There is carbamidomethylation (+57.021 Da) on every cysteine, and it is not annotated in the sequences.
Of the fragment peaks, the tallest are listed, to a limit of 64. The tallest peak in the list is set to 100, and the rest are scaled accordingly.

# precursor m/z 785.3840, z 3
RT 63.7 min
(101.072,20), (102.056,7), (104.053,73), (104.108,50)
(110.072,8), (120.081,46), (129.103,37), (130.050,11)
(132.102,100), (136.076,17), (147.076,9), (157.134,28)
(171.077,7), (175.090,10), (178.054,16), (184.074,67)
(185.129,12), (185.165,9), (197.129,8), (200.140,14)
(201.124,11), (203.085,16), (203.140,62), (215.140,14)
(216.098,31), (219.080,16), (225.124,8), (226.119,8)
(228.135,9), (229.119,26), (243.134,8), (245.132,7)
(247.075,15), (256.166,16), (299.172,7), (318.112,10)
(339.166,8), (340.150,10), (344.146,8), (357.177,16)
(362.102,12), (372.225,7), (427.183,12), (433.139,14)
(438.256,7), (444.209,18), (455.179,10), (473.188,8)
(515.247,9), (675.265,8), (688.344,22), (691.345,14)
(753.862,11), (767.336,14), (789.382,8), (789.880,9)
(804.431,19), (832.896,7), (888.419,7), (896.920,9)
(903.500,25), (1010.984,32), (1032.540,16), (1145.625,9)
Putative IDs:
#1 KDKTSMLVEIDDMASQLDMAI (high)
Elemental formula: C98H168N24O36S3
Explained intensity: 49%
Cleavages seen: 14 of 20
Precursor neutral mass: 2353.130 Da
Peak identities: imm(Q) at 101.07 | imm(E) at 102.06 | imm(M) at 104.05 | y1 at 132.10 | y2-H2O at 185.13 | y2 at 203.14 | b2-H2O at 226.12 | b4-H2O^2 at 228.14 | int. DMA at 318.11 | int. IDD at 344.15 | int. QLD at 357.18 | int. DDM at 362.10 | b3 at 372.23 | int. DDMA at 433.14 | int. SQLD at 444.21 | int. EIDD at 473.19 | b12^2 at 688.34 | b6 at 691.35 | b13^2 at 753.86 | b14^2 at 789.38 | b14^2 13C at 789.88 | b7 at 804.43 | b15^2 at 832.90 | b16-NH3^2 at 888.42 | b16^2 at 896.92 | b8 at 903.50 | b18^2 at 1010.98 | b9 at 1032.54 | b10 at 1145.63

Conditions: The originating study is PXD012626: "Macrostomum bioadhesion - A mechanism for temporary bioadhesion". Species of origin: Macrostomum lignano. Recorded for this sample: strain: DV1; material: tail tissue; extract: deglycosylated. Peptides were generated by digestion with Lys-N. Instrument and fragmentation method: Q Exactive, HCD.